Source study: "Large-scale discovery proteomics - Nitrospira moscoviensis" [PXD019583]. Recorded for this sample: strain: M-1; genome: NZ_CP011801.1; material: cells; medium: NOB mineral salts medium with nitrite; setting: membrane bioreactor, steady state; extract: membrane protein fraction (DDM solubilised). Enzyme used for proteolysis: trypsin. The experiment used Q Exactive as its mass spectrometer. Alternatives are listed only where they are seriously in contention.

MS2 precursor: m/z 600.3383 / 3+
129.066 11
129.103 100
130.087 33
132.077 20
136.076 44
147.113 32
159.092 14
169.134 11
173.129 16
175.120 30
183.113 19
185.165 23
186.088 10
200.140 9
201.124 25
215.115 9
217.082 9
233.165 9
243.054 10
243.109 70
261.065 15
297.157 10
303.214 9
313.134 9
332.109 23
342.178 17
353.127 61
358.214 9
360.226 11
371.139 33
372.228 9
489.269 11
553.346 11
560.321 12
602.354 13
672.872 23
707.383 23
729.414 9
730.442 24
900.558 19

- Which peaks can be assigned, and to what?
  129.103: y1-H2O+ | 243.109: b3+ | 130.087: y1-NH3+ | 147.113: y1+ | 730.442: y6+ | 672.872: y12++ | 332.109: int. SED | 900.558: y8+ | 342.178: b4+ | 602.354: y5+ | 489.269: y4+ | 360.226: y3+ | 729.414: y13++ | 215.115: a3+

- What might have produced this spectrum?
  - GGQVISEDLGIKLENVK	99%

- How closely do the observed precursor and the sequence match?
  From the calculated m/z, 600.3352, an error of +5.2 ppm follows.

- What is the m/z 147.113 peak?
  The peak at m/z 147.113 belongs to y1+, i.e. the last residue (K), charge 1+.

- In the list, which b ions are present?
  b3 and b4.